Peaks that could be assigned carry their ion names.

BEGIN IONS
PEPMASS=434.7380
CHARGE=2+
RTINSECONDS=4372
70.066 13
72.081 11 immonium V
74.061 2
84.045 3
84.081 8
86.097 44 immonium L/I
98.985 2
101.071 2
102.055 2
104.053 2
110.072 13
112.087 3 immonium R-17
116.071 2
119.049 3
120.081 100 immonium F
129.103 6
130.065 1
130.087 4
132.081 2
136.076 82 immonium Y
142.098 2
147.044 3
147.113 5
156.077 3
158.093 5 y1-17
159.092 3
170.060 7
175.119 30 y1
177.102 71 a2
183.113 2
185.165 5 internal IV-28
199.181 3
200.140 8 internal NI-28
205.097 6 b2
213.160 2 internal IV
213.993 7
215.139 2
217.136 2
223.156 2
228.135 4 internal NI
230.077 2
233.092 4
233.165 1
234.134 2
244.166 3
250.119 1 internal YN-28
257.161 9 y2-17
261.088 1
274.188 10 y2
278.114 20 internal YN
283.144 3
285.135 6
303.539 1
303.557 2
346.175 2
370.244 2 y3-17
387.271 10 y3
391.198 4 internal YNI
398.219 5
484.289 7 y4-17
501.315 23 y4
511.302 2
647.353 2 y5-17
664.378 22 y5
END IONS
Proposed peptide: GFYNIVR
Reliability: 0.99
Explained intensity: 77%
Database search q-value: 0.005
Taxon: Staphylococcus aureus
Termini: one end was not made by the enzyme

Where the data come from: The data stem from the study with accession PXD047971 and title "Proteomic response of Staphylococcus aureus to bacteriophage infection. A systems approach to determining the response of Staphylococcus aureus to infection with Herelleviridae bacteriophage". Origin (species): Staphylococcus aureus. Sample details: strain: SA191REV (sequence type 239); material: cells; medium: LB. Proteolysis: trypsin. Spectra were acquired on Q Exactive HF.